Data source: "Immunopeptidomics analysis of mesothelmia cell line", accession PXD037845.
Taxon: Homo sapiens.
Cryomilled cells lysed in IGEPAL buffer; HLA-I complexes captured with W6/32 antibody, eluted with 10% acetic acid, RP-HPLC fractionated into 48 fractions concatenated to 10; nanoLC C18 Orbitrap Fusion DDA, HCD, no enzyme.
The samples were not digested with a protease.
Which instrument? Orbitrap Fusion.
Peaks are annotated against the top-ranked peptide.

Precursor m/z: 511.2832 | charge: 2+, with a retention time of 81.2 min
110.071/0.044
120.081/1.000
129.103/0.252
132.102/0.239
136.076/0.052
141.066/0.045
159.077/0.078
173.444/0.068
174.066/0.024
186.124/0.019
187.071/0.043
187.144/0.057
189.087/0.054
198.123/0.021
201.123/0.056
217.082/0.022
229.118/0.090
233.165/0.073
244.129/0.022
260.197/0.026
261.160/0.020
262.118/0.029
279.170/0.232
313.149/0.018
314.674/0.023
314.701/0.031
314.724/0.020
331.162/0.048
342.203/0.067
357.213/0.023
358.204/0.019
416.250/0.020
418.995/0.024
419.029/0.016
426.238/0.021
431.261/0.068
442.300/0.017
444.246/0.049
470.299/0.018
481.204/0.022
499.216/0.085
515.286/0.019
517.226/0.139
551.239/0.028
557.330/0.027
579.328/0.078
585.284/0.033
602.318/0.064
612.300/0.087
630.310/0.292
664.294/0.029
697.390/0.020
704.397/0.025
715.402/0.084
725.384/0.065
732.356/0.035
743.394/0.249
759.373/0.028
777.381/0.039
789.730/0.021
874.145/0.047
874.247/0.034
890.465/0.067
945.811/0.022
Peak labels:
120.08	imm F
132.10	y1
141.07	SA-H2O internal
159.08	SA internal
201.12	LS internal
229.12	DL internal
244.13	b2
261.16	y2-H2O
279.17	y2
357.21	b3
416.25	a4
426.24	b4-H2O
444.25	b4
515.29	b5
715.40	a7
725.38	b7-H2O
743.39	b7
890.47	b8
Sequences that fit:
#1 KDLSALDFI | 70%
#2 KDLSADLFI | 30%